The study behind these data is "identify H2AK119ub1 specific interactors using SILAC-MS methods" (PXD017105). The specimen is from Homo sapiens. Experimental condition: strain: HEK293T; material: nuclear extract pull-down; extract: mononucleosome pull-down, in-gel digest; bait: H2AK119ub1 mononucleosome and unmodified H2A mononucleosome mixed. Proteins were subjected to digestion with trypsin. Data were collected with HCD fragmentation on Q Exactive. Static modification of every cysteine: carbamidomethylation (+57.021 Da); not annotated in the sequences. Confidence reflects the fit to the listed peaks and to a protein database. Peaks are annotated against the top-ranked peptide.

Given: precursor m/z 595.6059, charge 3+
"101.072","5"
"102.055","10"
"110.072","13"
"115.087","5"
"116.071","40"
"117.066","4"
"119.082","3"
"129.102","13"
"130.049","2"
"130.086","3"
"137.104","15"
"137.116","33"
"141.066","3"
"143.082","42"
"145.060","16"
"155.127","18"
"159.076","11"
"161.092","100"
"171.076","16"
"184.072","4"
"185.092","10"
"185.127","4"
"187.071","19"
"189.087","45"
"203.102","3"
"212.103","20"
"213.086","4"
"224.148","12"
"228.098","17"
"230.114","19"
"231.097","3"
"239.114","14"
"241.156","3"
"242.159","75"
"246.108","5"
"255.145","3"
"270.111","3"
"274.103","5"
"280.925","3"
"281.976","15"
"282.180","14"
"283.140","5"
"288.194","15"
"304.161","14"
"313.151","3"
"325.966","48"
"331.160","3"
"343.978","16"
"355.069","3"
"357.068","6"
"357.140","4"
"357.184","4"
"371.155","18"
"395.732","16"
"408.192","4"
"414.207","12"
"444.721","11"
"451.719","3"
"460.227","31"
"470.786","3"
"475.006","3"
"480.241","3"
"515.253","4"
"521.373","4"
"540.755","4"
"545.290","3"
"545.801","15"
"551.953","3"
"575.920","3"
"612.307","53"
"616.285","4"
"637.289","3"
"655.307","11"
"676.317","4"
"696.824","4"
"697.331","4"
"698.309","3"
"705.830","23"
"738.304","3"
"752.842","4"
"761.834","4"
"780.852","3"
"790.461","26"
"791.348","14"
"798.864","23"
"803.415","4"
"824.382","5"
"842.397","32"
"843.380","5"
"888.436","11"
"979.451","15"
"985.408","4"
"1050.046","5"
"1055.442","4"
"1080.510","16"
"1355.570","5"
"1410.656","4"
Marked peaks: 101.07 immonium Q, 102.06 immonium E, 110.07 immonium H, 117.07 internal-SG-28, 137.12 y1-18, 141.07 internal-TG-18, 145.06 internal-SG, 155.13 y1, 159.08 internal-TG, 161.09 a2, 171.08 b2-18, 185.09 internal-TT-18, 187.07 internal-GE, 189.09 b2, 203.10 internal-TT, 212.10 internal-TQ-18, 213.09 internal-ET-18, 224.15 y2-18, 228.10 b3-18, 230.11 internal-TQ, 231.10 internal-ET, 239.11 internal-TH, 242.16 y2, 246.11 b3, 274.10 internal-SGE, 313.15 internal-TTQ-18, 331.16 internal-TTQ, 357.14 b4-18, 357.18 y3, 371.16 internal-PTGD, 414.21 y4, 515.25 y5, 540.76 y10^2+, 612.31 y6, 655.31 y12^2+, 696.82 y13-18^2+, 697.33 y13-18^2+ isotope, 705.83 y13^2+, 761.83 y14-17^2+, 798.86 y15^2+, 824.38 y8-18, 842.40 y8, 979.45 y9, 1080.51 y10, 1410.66 y13
Candidate peptides:
1) TSGETTQTHTEPTGDSK[Label:13C(6)15N(2)] (99%)
Modified residues: a heavy SILAC label on K17
Formula: C64[13C]6H113N19[15N]2O33
Calculated mass: 1783.7952 Da
Error: +0.4 ppm
Intensity explained: 60%
From protein: Proliferation marker protein Ki-67 (MKI67, P46013)
Location: 2504-2520
Neutral mass: 1783.796 Da
Residues whose order the peaks leave open: T1-S2, T6-Q7, T10-E11